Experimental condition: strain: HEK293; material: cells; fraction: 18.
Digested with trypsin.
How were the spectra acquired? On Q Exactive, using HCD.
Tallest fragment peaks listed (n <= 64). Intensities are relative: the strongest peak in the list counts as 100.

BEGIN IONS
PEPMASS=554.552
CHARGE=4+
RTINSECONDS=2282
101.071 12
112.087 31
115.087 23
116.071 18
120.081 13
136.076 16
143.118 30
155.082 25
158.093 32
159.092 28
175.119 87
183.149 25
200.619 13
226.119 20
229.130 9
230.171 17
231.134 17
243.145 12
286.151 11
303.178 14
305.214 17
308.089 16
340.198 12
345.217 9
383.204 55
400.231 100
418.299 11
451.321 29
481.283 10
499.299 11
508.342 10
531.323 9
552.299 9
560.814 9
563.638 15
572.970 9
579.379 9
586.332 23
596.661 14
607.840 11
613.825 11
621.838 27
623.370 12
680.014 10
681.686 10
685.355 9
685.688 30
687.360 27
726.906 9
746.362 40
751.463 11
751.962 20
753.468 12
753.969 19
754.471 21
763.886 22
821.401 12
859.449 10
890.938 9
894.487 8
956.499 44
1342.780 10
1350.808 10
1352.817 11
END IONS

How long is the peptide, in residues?
The peptide has 16 residues.

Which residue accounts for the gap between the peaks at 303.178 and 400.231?
The step is 97.053; proline (P) has residue mass 97.053 and matches it.

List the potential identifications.
(tmtpro)-IRDNWNRPIC(cam)SVPGAR
Match probability: 99%
Runners-up: none

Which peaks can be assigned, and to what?
112.087 R-NH3 immonium, 155.082 PG internal, 158.093 y1-NH3, 159.092 W immonium, 175.119 y1, 200.619 y4++, 226.119 PGA internal, 229.130 y2-NH3, 286.151 y3-NH3, 303.178 y3, 305.214 tag ion, 345.217 b3++, 383.204 y4-NH3, 400.231 y4, 418.299 b1, 499.299 y5, 552.299 b6++, 572.970 b11+++, 586.332 y6, 613.825 y11++, 621.838 b7-NH3++, 726.906 b9-NH3++, 746.362 y7, 763.886 y13++, 821.401 y14++, 859.449 y8, 890.938 y15-NH3++, 956.499 y9

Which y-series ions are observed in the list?
y1, y3, y4, y5, y6, y7, y8, y9, y11, y13 and y14.

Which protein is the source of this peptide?
Serine palmitoyltransferase 2 (SPTLC2, O15270), residues 130 to 145.